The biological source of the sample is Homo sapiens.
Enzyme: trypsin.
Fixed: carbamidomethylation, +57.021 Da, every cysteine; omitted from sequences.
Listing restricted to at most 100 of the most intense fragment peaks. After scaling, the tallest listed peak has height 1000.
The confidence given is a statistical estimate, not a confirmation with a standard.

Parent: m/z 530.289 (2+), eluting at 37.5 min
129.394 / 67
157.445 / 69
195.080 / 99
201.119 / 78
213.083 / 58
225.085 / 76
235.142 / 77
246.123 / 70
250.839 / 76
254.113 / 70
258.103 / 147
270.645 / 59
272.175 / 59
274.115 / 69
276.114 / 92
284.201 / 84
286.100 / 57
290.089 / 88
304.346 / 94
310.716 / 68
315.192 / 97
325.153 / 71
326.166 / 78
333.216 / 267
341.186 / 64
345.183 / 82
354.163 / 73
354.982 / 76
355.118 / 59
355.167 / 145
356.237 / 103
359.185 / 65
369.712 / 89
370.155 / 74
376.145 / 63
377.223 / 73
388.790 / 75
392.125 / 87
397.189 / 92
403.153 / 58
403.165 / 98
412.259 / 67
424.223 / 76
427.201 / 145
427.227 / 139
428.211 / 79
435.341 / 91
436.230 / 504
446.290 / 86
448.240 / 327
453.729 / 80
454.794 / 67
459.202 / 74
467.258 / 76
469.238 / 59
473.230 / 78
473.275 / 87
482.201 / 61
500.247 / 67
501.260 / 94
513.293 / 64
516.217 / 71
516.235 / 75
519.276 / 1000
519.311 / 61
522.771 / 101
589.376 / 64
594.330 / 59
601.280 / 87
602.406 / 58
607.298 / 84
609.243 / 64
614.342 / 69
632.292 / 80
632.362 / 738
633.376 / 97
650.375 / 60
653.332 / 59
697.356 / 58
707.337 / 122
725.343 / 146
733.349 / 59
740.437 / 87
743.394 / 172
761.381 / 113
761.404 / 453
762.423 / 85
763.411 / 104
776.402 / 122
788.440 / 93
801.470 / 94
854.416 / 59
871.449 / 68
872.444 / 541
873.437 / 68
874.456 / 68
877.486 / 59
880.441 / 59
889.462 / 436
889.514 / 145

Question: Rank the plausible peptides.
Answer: GIQEIADSVK
Est. probability: 0.99
Close rivals: none

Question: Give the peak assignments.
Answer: 333.22 is y3, 428.21 is b4, 436.23 is y8-H2O²⁺, 448.24 is y4, 519.28 is y5, 594.33 is b6-H2O, 632.36 is y6, 743.39 is y7-H2O, 761.40 is y7, 871.45 is y8-H2O, 872.44 is y8-NH3, 889.46 is y8

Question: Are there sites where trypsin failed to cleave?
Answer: There are none.